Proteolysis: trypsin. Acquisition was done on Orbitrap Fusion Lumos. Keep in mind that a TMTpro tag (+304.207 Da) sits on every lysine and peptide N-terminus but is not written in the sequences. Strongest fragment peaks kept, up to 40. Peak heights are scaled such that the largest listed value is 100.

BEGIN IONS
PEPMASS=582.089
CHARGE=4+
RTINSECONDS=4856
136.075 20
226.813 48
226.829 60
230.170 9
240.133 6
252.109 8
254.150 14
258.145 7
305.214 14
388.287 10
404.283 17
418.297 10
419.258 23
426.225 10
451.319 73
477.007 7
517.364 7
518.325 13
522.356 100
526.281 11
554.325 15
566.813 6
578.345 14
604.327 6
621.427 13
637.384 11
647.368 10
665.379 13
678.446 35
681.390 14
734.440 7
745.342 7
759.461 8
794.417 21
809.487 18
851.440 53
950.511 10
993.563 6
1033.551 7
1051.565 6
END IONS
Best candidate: VSSSEGVTVGPVLMGVAK
Confidence: 99%
Not ruled out: none in contention
Modified residues: only the fixed ones
Chemical formula: C90[13C]14H179N21[15N]4O31S
Calculated monoisotopic mass: 2324.3271 Da
Matched intensity: 59%
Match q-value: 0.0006
Precursor neutral mass: 2324.327 Da
Ion assignments: 240.133 (GVT-H2O internal), 254.150 (VGP internal), 258.145 (GVT internal), 305.214 (tag ion), 404.283 (b1), 451.319 (y1), 522.356 (y2), 578.345 (b3), 621.427 (y3), 637.384 (a4), 647.368 (b4-H2O), 665.379 (b4), 678.446 (y4), 794.417 (b5), 809.487 (y5), 851.440 (b6), 950.511 (b7), 1033.551 (b8-H2O), 1051.565 (b8)